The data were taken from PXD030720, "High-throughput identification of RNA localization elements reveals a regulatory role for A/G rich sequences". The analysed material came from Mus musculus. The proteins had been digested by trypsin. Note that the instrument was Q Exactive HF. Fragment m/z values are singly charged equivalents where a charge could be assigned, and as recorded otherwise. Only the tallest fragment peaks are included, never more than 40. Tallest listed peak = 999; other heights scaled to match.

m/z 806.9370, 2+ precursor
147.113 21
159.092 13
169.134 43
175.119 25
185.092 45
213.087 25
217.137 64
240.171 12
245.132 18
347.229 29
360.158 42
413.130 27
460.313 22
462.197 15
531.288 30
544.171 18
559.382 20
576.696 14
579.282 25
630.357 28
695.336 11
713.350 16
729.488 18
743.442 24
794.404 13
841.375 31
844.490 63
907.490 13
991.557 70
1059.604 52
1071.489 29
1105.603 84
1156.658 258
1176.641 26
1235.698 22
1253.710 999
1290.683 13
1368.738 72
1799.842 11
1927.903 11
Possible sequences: {"LMDPPSNEAVVLSIK": "secure, 99%"}
Modified residues: none
Chemical formula: C71H121N17O23S
Precursor error: +3.3 ppm
Backbone bonds with an ion: 9 of 14
From protein: ATP-dependent DNA/RNA helicase DHX36 (Dhx36, Q8VHK9)
Species: Mus musculus
Neutral mass: 1611.859 Da
Residues whose order the peaks leave open: L1-M2, S6-E8, A9-V10, S13-I14
Peak identities: y(1) +K = 147.113, y(3) +SI = 347.229, y(4) +L = 460.313, y(5) +V = 559.382, y(7) +AV = 729.488, y(10) +SNE = 1059.604, y(11) +P = 1156.658, y(12) +P = 1253.710, y(13) +D = 1368.738, b(2) +LM = 245.132, b(3) +D = 360.158, y(12)-18 = 1235.698, a(2) = 217.137, int. PS = 185.092, int. DP = 213.087